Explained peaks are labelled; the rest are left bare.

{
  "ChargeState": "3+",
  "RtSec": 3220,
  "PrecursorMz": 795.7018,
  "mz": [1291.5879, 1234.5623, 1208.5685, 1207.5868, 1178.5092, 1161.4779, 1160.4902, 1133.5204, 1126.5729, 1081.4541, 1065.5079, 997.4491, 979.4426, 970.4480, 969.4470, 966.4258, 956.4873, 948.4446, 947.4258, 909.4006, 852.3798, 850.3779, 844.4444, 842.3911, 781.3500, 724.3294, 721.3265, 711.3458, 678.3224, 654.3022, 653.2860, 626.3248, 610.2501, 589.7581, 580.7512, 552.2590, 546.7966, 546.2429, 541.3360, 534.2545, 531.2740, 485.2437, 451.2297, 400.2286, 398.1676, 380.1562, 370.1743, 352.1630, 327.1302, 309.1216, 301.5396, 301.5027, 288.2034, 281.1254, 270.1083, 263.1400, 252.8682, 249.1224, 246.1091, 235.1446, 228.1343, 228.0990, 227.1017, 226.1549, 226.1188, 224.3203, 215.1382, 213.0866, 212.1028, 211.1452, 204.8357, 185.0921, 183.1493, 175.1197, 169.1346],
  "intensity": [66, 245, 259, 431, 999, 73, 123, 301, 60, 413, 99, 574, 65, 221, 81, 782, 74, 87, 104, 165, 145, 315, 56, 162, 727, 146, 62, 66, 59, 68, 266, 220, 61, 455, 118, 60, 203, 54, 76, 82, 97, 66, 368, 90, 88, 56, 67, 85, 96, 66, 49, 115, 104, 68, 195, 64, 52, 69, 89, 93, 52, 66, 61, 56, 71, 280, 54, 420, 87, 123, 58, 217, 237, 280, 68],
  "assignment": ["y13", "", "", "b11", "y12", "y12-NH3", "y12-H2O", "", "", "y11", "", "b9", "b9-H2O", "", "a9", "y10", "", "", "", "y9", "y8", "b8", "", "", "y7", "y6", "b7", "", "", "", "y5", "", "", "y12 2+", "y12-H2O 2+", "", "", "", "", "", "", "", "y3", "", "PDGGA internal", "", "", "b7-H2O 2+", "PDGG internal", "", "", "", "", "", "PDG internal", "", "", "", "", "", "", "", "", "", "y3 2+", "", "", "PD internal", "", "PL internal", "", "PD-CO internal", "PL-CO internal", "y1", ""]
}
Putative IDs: {"KMGAFGEEFPLPDGGAGASDFER": "99%"}
Modified residues: none; Precursor mass error: +3.9 ppm; Matched intensity: 64%; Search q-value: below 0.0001; Precursor neutral mass: 2384.084 Da; Stretches of unproven order: K1-E7, S19-D20, F21-E22

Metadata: The sample was taken from Streptomyces peucetius subsp. caesius. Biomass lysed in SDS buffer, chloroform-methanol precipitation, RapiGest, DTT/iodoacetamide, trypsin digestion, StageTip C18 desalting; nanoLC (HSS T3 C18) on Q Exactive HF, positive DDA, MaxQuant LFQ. Proteins were digested with trypsin. Instrument: Q Exactive HF; fragmentation: HCD.